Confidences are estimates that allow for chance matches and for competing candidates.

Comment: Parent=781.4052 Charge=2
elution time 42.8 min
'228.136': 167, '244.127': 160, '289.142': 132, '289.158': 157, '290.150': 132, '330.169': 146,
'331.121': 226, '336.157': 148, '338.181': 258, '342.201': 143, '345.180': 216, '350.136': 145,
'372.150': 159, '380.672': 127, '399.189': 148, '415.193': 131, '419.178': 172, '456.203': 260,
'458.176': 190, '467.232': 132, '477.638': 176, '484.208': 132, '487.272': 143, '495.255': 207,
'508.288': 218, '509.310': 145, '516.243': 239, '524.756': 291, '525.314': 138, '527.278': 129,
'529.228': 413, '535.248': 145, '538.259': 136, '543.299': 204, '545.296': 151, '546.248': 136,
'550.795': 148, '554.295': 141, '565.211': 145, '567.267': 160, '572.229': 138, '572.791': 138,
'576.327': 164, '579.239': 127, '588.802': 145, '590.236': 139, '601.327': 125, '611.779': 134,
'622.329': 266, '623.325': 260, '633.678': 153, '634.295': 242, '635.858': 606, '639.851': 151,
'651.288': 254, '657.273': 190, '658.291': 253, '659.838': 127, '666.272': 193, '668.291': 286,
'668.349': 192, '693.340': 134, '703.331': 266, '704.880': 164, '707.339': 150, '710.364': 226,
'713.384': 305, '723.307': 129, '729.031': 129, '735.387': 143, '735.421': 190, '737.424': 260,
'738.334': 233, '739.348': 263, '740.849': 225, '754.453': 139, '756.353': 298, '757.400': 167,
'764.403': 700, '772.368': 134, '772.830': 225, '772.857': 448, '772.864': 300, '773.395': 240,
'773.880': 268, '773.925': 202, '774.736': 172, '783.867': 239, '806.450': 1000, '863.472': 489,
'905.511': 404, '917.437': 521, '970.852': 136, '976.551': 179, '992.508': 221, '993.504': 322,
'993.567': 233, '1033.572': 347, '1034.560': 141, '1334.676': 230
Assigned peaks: 338.181 is y2+, 508.288 is y4+, 622.329 is y5+, 735.421 is y6+, 806.450 is y7+, 905.511 is y8+, 1033.572 is y9+, 1334.676 is y12+, 228.136 is b2+, 529.228 is b5+, 657.273 is b6+, 756.353 is b7+, 601.327 is y11-H2O++, 738.334 is b7-H2O+
Call: NIDDAQVALNGIYR (0.99)
Elemental formula: C67H108N20O23
Calculated mass: 1560.7896 Da
Share of listed intensity explained: 20%
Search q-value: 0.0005
Observed mass: 1560.796 Da
Order taken from the database: N1-I2, D3-A5, G11-I12, Y13-R14

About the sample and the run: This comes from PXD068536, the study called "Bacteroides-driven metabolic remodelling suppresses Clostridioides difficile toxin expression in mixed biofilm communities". The biological material was derived from Phocaeicola dorei CL02T00C15. Conditions of this sample: strain: CL02T00C15; medium: SAB+ broth. Digestion: trypsin. The data come from timsTOF Pro.